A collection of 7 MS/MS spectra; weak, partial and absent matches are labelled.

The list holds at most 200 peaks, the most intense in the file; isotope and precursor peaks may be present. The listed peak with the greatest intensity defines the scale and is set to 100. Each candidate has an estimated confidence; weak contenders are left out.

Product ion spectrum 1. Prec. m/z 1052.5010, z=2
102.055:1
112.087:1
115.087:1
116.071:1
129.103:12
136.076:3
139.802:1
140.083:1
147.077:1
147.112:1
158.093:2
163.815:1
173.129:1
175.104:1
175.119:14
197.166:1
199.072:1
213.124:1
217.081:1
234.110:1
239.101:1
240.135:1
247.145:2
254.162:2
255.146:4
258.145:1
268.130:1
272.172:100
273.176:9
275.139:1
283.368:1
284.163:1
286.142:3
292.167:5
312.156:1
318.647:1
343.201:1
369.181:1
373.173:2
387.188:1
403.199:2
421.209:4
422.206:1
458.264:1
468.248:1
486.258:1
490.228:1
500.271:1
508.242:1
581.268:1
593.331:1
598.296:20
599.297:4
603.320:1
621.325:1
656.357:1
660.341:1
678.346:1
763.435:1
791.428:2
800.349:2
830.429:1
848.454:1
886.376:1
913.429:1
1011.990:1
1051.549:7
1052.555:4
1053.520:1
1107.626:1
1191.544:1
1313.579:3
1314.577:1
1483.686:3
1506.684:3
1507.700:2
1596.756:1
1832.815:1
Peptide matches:
- YKESLGLGGGNDLSDPNDPR, 0.90
Protein match: Rho GDP-dissociation inhibitor (rdi-1, Q7RVX7) | Precursor neutral mass: 2102.987 Da
Matched peaks:
* 102.055 = imm. E
* 112.087 = imm. R-17
* 136.076 = imm. Y
* 158.093 = y1-17
* 175.119 = y1
* 199.072 = internal ES-18
* 217.081 = internal ES
* 240.135 = internal KE-18
* 254.162 = y2-18
* 255.146 = y2-17
* 258.145 = internal KE
* 272.172 = y2
* 273.176 = y2 13C
* 275.139 = b2-17
* 292.167 = b2
* 387.188 = internal ESLG
* 403.199 = b3-18
* 421.209 = b3
* 458.264 = internal KESL
* 490.228 = b4-18
* 508.242 = b4
* 581.268 = y5-17
* 593.331 = a5
* 598.296 = y5
* 599.297 = y5 13C
* 603.320 = b5-18
* 621.325 = b5
* 660.341 = b6-18
* 678.346 = b6
* 763.435 = a7
* 791.428 = b7
* 800.349 = y7
* 830.429 = b8-18
* 848.454 = b8
* 913.429 = y8
* 1191.544 = b12
* 1313.579 = y13
* 1314.577 = y13 13C
* 1483.686 = y15
* 1506.684 = b15
* 1507.700 = b15 13C
* 1596.756 = y16
* 1832.815 = b18

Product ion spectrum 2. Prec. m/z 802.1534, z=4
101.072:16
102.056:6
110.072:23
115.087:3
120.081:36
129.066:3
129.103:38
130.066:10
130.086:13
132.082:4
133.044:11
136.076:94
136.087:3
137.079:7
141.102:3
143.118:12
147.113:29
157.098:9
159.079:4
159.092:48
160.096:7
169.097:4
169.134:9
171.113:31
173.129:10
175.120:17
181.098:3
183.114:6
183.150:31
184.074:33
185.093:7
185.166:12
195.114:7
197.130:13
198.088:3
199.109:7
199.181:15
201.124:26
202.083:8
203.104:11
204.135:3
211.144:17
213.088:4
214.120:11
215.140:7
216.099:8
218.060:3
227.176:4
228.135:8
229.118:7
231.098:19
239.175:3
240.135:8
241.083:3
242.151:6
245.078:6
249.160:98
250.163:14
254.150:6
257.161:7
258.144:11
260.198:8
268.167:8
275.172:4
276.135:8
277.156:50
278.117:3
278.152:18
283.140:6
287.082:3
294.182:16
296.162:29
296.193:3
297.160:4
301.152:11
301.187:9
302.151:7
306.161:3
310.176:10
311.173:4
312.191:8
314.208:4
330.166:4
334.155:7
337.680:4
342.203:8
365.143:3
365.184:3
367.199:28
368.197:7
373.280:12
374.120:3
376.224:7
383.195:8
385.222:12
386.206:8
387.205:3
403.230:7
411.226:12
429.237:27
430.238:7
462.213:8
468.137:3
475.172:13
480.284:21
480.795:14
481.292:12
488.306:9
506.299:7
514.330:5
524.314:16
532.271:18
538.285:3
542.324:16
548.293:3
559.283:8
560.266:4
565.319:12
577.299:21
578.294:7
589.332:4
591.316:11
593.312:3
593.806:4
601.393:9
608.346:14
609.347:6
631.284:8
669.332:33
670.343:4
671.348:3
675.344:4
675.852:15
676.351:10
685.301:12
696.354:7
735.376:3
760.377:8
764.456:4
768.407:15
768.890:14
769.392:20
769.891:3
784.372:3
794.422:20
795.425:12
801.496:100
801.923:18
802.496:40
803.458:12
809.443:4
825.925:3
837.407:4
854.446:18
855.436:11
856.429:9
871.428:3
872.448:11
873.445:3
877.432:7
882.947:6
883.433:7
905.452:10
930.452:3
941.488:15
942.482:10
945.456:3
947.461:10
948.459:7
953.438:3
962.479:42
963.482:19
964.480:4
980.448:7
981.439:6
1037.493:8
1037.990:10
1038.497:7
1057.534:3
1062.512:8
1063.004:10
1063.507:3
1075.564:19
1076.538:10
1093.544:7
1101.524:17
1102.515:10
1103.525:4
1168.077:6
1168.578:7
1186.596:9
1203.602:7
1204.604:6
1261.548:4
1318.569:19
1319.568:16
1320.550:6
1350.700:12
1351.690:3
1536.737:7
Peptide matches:
- YIVNSPPTPLTEEDIWFQIGHVHEQQK, 0.99
Protein match: RCM-1 (rcm-1, V5INE2) | Precursor neutral mass: 3204.584 Da
Matched peaks:
* 101.072 = imm. Q
* 102.056 = imm. E
* 110.072 = imm. H
* 120.081 = imm. F
* 129.103 = y1-18
* 130.086 = y1-17
* 136.076 = imm. Y
* 137.079 = imm. Y 13C
* 143.118 = internal IG-28
* 147.113 = y1
* 157.098 = internal SP-28
* 159.092 = imm. W
* 160.096 = imm. W 13C
* 171.113 = internal IG
* 181.098 = internal PT-18
* 183.150 = internal PL-28
* 185.093 = internal SP
* 195.114 = internal PP
* 197.130 = internal LT-18
* 199.109 = internal PT
* 201.124 = internal DI-28
* 202.083 = internal NS
* 203.104 = internal TE-28
* 211.144 = internal PL
* 213.088 = internal TE-18
* 214.120 = internal VN
* 215.140 = internal LT
* 229.118 = internal DI
* 231.098 = internal TE
* 242.151 = internal QI
* 245.078 = internal ED
* 249.160 = a2
* 250.163 = a2 13C
* 257.161 = y2-18
* 258.144 = y2-17
* 275.172 = y2
* 276.135 = internal FQ
* 277.156 = b2
* 278.152 = internal PPT-18
* 283.140 = internal VNS-18
* 294.182 = internal TPL-18
* 296.162 = internal PPT
* 301.152 = internal VNS
* 306.161 = internal WF-28
* 312.191 = internal TPL
* 334.155 = internal WF
* 374.120 = internal EED
* 376.224 = b3
* 383.195 = internal SPPT
* 385.222 = y3-18
* 386.206 = y3-17
* 403.230 = y3
* 462.213 = internal WFQ
* 506.299 = internal PPTPL
* 532.271 = y4
* 538.285 = y9^2+
* 559.283 = b5-18
* 560.266 = b5-17
* 577.299 = b5
* 593.312 = y10-18^2+
* 593.806 = y10-17^2+
* 669.332 = y5
* 675.852 = y11^2+
* 676.351 = y11^2+ 13C
* 685.301 = internal PLTEED
* 760.377 = y12-17^2+
* 768.407 = y6
* 768.890 = y12^2+
* 769.392 = y12^2+ 13C
* 769.891 = y12^2+ 13C2
* 854.446 = b8-18
* 855.436 = b8-17
* 872.448 = b8
* 873.445 = b8 13C
* 882.947 = y14^2+
* 905.452 = y7
* 945.456 = y8-17
* 947.461 = y15^2+
* 962.479 = y8
* 963.482 = y8 13C
* 964.480 = y8 13C2
* 1062.512 = y17^2+
* 1075.564 = y9
* 1186.596 = y10-17
* 1203.602 = y10
* 1204.604 = y10 13C
* 1350.700 = y11

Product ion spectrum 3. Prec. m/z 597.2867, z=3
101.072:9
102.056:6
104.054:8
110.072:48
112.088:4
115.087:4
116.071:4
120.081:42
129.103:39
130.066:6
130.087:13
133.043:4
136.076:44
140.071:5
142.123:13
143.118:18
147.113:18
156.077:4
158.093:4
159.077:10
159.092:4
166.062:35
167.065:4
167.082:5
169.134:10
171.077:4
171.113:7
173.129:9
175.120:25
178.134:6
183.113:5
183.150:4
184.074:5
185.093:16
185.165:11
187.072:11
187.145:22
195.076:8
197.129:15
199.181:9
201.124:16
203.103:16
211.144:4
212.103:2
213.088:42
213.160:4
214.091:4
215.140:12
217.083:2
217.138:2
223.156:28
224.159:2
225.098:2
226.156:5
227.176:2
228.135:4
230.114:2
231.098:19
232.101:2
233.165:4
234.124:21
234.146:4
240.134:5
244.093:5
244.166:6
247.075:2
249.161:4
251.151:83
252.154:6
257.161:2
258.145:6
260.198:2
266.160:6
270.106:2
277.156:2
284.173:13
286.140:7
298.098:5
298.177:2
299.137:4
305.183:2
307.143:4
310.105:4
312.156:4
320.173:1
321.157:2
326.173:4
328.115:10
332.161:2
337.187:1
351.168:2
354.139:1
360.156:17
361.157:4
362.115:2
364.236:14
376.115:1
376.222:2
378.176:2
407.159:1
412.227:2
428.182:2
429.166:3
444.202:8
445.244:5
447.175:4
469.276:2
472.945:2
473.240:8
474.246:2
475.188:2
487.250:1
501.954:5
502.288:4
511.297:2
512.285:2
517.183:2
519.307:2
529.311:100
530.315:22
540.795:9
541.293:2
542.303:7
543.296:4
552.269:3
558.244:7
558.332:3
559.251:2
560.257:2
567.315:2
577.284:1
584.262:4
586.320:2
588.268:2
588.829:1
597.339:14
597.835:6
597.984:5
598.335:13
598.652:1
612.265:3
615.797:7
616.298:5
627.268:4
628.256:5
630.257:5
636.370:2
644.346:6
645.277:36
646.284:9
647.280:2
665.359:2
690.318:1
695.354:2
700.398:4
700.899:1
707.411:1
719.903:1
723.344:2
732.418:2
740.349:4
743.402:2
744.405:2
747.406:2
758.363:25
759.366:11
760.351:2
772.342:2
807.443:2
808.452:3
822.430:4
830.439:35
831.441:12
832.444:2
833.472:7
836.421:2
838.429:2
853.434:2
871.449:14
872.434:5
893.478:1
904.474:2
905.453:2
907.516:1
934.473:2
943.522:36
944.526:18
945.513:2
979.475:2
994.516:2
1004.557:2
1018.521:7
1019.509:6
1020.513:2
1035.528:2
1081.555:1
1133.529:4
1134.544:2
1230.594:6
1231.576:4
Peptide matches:
- ITETDPDFLISNC(+57.02)HK, 0.99
Protein match: Hercynylcysteine sulfoxide lyase (egt-2, A7UX13) | Precursor neutral mass: 1788.838 Da
Matched peaks:
* 102.056 = imm. E
* 110.072 = imm. H
* 120.081 = imm. F
* 129.103 = y1-18
* 130.087 = y1-17
* 133.043 = imm. C(cam)
* 147.113 = y1
* 187.145 = a2
* 197.129 = b2-18
* 215.140 = b2
* 266.160 = y2-18
* 284.173 = y2
* 326.173 = b3-18
* 328.115 = internal DPD
* 360.156 = internal PDF
* 361.157 = internal PDF 13C
* 362.115 = internal SNC(+57.02)
* 444.202 = y3
* 447.175 = internal TETD
* 473.240 = internal PDFL
* 474.246 = internal PDFL 13C
* 558.244 = y4
* 559.251 = y4 13C
* 586.320 = internal PDFLI
* 615.797 = y10^2+
* 616.298 = y10^2+ 13C
* 627.268 = y5-18
* 628.256 = y5-17
* 645.277 = y5
* 646.284 = y5 13C
* 740.349 = y6-18
* 758.363 = y6
* 759.366 = y6 13C
* 772.342 = b7
* 853.434 = y7-18
* 871.449 = y7
* 1018.521 = y8
* 1133.529 = y9
* 1230.594 = y10

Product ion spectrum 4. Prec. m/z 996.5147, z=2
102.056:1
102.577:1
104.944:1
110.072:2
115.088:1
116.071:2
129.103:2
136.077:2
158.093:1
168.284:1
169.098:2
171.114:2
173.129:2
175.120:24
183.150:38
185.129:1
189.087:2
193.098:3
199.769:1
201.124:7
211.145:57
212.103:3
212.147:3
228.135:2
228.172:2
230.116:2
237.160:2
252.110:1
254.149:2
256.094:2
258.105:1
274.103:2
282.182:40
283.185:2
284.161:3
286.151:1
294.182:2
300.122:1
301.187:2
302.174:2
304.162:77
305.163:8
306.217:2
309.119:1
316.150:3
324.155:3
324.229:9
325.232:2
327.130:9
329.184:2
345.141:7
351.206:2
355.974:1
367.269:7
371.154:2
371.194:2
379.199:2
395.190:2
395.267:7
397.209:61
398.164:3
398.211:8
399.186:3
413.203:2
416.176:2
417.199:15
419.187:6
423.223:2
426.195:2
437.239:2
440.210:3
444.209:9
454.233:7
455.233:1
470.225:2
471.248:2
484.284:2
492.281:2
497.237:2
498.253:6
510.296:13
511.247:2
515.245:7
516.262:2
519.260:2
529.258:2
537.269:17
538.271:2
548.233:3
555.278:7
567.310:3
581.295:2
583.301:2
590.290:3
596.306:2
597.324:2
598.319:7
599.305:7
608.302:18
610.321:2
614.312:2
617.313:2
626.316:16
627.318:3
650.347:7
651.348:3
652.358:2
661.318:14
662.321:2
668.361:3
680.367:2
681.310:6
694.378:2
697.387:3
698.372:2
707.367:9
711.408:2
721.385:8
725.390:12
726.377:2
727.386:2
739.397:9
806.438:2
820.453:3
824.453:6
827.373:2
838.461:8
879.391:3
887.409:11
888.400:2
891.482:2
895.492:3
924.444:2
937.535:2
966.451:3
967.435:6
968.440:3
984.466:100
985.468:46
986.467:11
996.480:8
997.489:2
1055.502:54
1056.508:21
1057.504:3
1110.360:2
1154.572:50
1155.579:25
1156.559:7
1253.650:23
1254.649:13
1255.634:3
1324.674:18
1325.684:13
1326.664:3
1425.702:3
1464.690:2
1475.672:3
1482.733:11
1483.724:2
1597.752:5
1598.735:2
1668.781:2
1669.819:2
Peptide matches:
- IPLADGTAVVAPPEIEDER, 0.99
Protein match: S-(Hydroxymethyl)glutathione dehydrogenase (NCU00028, U9WGL1) | Precursor neutral mass: 1991.015 Da
Matched peaks:
* 102.056 = imm. E
* 158.093 = y1-17
* 169.098 = internal AP
* 171.114 = internal AV
* 175.120 = y1
* 183.150 = a2
* 185.129 = internal LA
* 211.145 = b2
* 212.103 = internal GTA-18
* 212.147 = b2 13C
* 230.116 = internal GTA
* 256.094 = internal DGT-18
* 274.103 = internal DGT
* 282.182 = internal PLA
* 283.185 = internal PLA 13C
* 286.151 = y2-18
* 304.162 = y2
* 305.163 = y2 13C
* 306.217 = b3-18
* 324.155 = internal PPE
* 324.229 = b3
* 325.232 = b3 13C
* 329.184 = internal GTAV
* 345.141 = internal ADGT
* 367.269 = a4
* 395.190 = internal APPE
* 395.267 = b4
* 397.209 = internal PLAD
* 398.211 = internal PLAD 13C
* 419.187 = y3
* 437.239 = internal PPEI
* 454.233 = internal PLADG
* 455.233 = internal PLADG 13C
* 492.281 = b5-18
* 510.296 = b5
* 548.233 = y4
* 555.278 = internal PLADGT
* 567.310 = b6
* 650.347 = b7-18
* 651.348 = b7-18 13C
* 661.318 = y5
* 662.321 = y5 13C
* 668.361 = b7
* 681.310 = internal PPEIED
* 711.408 = a8
* 721.385 = b8-18
* 739.397 = b8
* 820.453 = b9-18
* 838.461 = b9
* 887.409 = y7
* 937.535 = b10
* 966.451 = y8-18
* 967.435 = y8-17
* 968.440 = y8-17 13C
* 984.466 = y8
* 985.468 = y8 13C
* 986.467 = y8 13C2
* 1055.502 = y9
* 1056.508 = y9 13C
* 1057.504 = y9 13C2
* 1154.572 = y10
* 1155.579 = y10 13C
* 1253.650 = y11
* 1254.649 = y11 13C
* 1324.674 = y12
* 1325.684 = y12 13C
* 1425.702 = y13
* 1482.733 = y14
* 1483.724 = y14 13C
* 1597.752 = y15
* 1668.781 = y16

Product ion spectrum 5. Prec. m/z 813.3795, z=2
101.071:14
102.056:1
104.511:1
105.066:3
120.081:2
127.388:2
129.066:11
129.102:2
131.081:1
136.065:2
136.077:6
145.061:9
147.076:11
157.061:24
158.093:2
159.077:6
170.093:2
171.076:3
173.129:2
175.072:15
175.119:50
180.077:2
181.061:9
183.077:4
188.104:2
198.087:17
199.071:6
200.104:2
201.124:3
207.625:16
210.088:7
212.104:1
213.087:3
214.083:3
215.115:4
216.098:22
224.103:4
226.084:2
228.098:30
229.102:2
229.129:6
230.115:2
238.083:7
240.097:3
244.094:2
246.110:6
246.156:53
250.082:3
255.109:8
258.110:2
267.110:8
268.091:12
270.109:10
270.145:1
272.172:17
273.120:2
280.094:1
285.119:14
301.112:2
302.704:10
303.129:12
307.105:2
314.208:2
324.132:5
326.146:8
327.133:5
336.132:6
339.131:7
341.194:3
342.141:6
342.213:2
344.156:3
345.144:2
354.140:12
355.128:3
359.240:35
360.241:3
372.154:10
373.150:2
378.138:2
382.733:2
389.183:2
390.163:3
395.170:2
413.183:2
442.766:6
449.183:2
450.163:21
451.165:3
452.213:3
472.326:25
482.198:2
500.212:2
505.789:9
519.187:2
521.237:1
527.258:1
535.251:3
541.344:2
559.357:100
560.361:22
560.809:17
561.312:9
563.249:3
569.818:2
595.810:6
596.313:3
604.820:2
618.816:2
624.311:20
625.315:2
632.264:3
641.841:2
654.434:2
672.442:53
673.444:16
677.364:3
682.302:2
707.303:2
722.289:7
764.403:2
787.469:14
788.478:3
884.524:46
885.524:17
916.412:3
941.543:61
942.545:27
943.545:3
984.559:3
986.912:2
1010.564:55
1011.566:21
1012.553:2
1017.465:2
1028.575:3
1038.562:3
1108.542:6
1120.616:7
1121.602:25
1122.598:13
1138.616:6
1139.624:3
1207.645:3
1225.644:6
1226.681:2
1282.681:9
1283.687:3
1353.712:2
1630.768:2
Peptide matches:
- SSAGSQS(+79.97)GPDISLLAR, 0.99
Protein match: DNA-binding protein cre-1 (cre-1, O59958) | Precursor neutral mass: 1624.744 Da
Matched peaks:
* 101.071 = imm. Q
* 129.066 = internal AG
* 131.081 = internal SA-28
* 145.061 = internal GS
* 147.076 = a2
* 157.061 = b2-18
* 158.093 = y1-17
* 159.077 = internal SA
* 173.129 = internal IS-28
* 175.072 = b2
* 175.119 = y1
* 188.104 = internal SQ-28
* 198.087 = internal SQ-18
* 201.124 = internal IS
* 213.087 = internal PD
* 216.098 = internal SQ
* 228.098 = b3-18
* 229.102 = b3-18 13C
* 229.129 = y2-17
* 246.110 = b3
* 246.156 = y2
* 255.109 = internal GSQ-18
* 270.109 = internal GPD
* 273.120 = internal GSQ
* 285.119 = b4-18
* 303.129 = b4
* 314.208 = internal ISL
* 342.213 = y3-17
* 344.156 = internal AGSQ
* 359.240 = y3
* 360.241 = y3 13C
* 372.154 = b5-18
* 390.163 = b5
* 442.766 = y8^2+
* 472.326 = y4
* 500.212 = b6-18
* 505.789 = y10-98^2+
* 541.344 = y5-18
* 559.357 = y5
* 560.361 = y5 13C
* 569.818 = y11-98^2+
* 641.841 = y13-98^2+
* 654.434 = y6-18
* 672.442 = y6
* 673.444 = y6 13C
* 677.364 = y14-98^2+
* 787.469 = y7
* 788.478 = y7 13C
* 884.524 = y8
* 885.524 = y8 13C
* 941.543 = y9
* 942.545 = y9 13C
* 943.545 = y9 13C2
* 1010.564 = y10-98
* 1011.566 = y10-98 13C
* 1108.542 = y10
* 1138.616 = y11-98
* 1139.624 = y11-98 13C
* 1225.644 = y12-98
* 1282.681 = y13-98
* 1283.687 = y13-98 13C
* 1353.712 = y14-98

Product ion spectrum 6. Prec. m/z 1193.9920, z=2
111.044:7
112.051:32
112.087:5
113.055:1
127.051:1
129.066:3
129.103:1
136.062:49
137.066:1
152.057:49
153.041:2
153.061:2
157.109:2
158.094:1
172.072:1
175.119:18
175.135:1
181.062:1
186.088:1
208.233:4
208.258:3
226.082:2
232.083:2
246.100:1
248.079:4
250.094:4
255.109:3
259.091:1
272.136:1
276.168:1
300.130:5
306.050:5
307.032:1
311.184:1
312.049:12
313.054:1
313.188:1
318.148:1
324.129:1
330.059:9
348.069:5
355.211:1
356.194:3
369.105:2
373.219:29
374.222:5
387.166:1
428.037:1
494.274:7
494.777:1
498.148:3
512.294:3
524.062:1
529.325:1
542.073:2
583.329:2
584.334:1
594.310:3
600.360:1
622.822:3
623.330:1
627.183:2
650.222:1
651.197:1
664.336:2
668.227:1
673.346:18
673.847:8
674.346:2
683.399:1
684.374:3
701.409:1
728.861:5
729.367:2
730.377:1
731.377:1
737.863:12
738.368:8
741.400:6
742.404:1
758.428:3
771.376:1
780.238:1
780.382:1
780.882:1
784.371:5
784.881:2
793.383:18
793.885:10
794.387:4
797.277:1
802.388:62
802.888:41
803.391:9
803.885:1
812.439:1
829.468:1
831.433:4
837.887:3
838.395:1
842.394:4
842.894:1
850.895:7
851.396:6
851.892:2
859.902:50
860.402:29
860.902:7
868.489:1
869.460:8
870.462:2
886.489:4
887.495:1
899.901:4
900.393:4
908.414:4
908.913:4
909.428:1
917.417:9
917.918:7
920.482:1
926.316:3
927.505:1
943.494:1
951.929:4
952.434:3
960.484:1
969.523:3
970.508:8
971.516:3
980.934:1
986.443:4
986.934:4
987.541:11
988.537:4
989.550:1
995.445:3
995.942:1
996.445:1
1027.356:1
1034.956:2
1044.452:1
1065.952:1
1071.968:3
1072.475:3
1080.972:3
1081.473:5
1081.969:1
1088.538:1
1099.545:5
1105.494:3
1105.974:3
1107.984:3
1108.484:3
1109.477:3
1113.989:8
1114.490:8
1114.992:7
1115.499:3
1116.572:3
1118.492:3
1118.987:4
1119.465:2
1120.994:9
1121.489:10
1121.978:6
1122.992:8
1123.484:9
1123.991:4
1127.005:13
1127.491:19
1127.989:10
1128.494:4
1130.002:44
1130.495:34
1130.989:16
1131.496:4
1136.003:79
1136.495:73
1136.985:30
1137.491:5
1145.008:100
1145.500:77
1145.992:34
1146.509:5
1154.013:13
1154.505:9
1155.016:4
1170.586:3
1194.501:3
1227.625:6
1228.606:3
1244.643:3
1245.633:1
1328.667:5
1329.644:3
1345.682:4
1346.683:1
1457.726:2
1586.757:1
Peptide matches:
- AGGNSS(+79.97)DDEETGAETGAGTARPTR, 0.90
- AGGNS(+79.97)SDDEETGAETGAGTARPTR, 0.05
Protein match: SEP-domain-containing protein (NCU01100, Q1K877) | Precursor neutral mass: 2385.969 Da
Matched peaks under the best match:
* 112.087 = imm. R-17
* 129.066 = b2
* 157.109 = y1-18
* 158.094 = a3
* 172.072 = internal GN
* 175.119 = y1
* 186.088 = b3
* 259.091 = internal EE
* 272.136 = a4
* 276.168 = y2
* 300.130 = b4
* 355.211 = y3-18
* 356.194 = y3-17
* 373.219 = y3
* 374.222 = y3 13C
* 387.166 = b5
* 512.294 = y4-17
* 529.325 = y4
* 583.329 = y5-17
* 584.334 = y5-17 13C
* 594.310 = y12^2+
* 600.360 = y5
* 622.822 = y13^2+
* 664.336 = y14-18^2+
* 673.346 = y14^2+
* 673.847 = y14^2+ 13C
* 674.346 = y14^2+ 13C2
* 683.399 = y6-18
* 684.374 = y6-17
* 701.409 = y6
* 728.861 = y15-18^2+
* 729.367 = y15-18^2+ 13C
* 737.863 = y15^2+
* 738.368 = y15^2+ 13C
* 741.400 = y7-17
* 742.404 = y7-17 13C
* 758.428 = y7
* 793.383 = y16-18^2+
* 793.885 = y16-18^2+ 13C
* 794.387 = y16-18^2+ 13C2
* 802.388 = y16^2+
* 802.888 = y16^2+ 13C
* 803.391 = y16^2+ 13C2
* 812.439 = y8-17
* 829.468 = y8
* 850.895 = y17-18^2+
* 851.396 = y17-18^2+ 13C
* 851.892 = y17-18^2+ 13C2
* 859.902 = y17^2+
* 860.402 = y17^2+ 13C
* 860.902 = y17^2+ 13C2
* 869.460 = y9-17
* 870.462 = y9-17 13C
* 886.489 = y9
* 887.495 = y9 13C
* 908.414 = y18-18^2+
* 908.913 = y18-18^2+ 13C
* 917.417 = y18^2+
* 917.918 = y18^2+ 13C
* 951.929 = y19-98^2+
* 952.434 = y19-98^2+ 13C
* 969.523 = y10-18
* 970.508 = y10-17
* 971.516 = y10-17 13C
* 987.541 = y10
* 988.537 = y10 13C
* 995.445 = y20-98^2+
* 995.942 = y20-98^2+ 13C
* 996.445 = y20-98^2+ 13C2
* 1080.972 = y22-98^2+
* 1081.473 = y22-98^2+ 13C
* 1081.969 = y22-98^2+ 13C2
* 1099.545 = y11-17
* 1116.572 = y11
* 1145.008 = p-98^2+
* 1145.500 = p-98^2+ 13C
* 1145.992 = p-98^2+ 13C2
* 1170.586 = y12-17
* 1244.643 = y13
* 1328.667 = y14-17
* 1345.682 = y14
* 1346.683 = y14 13C
* 1586.757 = y16-17

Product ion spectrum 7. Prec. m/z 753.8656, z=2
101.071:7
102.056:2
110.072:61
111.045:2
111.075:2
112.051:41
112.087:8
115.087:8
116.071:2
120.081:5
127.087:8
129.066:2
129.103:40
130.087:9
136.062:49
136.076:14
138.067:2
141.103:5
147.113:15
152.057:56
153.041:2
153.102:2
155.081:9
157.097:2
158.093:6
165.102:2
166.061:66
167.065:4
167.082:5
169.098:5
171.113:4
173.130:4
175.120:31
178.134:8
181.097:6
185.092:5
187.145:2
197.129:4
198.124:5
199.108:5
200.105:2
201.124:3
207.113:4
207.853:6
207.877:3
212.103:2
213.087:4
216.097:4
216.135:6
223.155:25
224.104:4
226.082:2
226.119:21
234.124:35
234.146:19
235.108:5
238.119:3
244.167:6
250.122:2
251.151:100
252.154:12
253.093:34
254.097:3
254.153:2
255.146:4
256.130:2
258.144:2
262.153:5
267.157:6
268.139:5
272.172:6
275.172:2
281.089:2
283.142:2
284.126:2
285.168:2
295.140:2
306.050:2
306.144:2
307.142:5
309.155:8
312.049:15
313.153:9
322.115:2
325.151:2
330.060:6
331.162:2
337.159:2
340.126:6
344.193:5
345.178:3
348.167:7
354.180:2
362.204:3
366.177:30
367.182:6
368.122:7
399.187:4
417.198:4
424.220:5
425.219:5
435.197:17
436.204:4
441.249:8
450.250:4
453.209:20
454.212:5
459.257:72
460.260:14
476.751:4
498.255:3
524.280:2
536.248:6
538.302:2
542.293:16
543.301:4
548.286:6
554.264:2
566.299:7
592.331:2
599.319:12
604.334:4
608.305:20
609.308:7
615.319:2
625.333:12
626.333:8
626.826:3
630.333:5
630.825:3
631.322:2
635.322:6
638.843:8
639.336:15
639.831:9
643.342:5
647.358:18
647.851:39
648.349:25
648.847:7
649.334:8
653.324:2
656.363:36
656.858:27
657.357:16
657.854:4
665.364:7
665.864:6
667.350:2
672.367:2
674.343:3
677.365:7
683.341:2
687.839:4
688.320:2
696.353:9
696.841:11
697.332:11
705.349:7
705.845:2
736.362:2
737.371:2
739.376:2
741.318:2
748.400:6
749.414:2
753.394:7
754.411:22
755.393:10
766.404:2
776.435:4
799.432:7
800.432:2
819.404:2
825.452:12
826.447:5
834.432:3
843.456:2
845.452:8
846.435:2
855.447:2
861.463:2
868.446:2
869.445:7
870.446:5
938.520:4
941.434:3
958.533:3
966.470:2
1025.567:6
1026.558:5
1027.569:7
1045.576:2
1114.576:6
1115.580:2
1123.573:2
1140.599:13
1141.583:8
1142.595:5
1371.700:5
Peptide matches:
- IHDSITVTT(+79.97)PQSK, 0.75
- IHDSIT(+79.97)VTTPQSK, 0.15
- IHDSITVT(+79.97)TPQSK, 0.05
Protein match: Hst3p (nst-4, Q7S386) | Precursor neutral mass: 1505.717 Da
Matched peaks under the best match:
* 101.071 = imm. Q
* 110.072 = imm. H
* 111.075 = imm. H 13C
* 129.103 = y1-18
* 130.087 = y1-17
* 147.113 = y1
* 216.135 = y2-18
* 223.155 = a2
* 234.146 = y2
* 251.151 = b2
* 252.154 = b2 13C
* 295.140 = internal PQS-18
* 313.153 = internal PQS
* 322.115 = internal HDS-18
* 340.126 = internal HDS
* 344.193 = y3-18
* 345.178 = y3-17
* 348.167 = b3-18
* 362.204 = y3
* 366.177 = b3
* 367.182 = b3 13C
* 417.198 = internal DSIT
* 435.197 = b4-18
* 436.204 = b4-18 13C
* 441.249 = y4-18
* 453.209 = b4
* 454.212 = b4 13C
* 459.257 = y4
* 460.260 = y4 13C
* 524.280 = b10-98^2+
* 538.302 = a5
* 542.293 = y5-98
* 543.301 = y5-98 13C
* 548.286 = b5-18
* 566.299 = b5
* 643.342 = y6-98
* 649.334 = b6-18
* 667.350 = b6
* 688.320 = y12-18^2+
* 697.332 = y12^2+
* 741.318 = y6
* 748.400 = b7-18
* 766.404 = b7
* 843.456 = y8-98
* 941.434 = y8

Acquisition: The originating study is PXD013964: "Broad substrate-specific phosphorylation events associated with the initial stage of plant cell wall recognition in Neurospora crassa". Derived from Neurospora crassa. Proteolysis: trypsin. Measured on Q Exactive.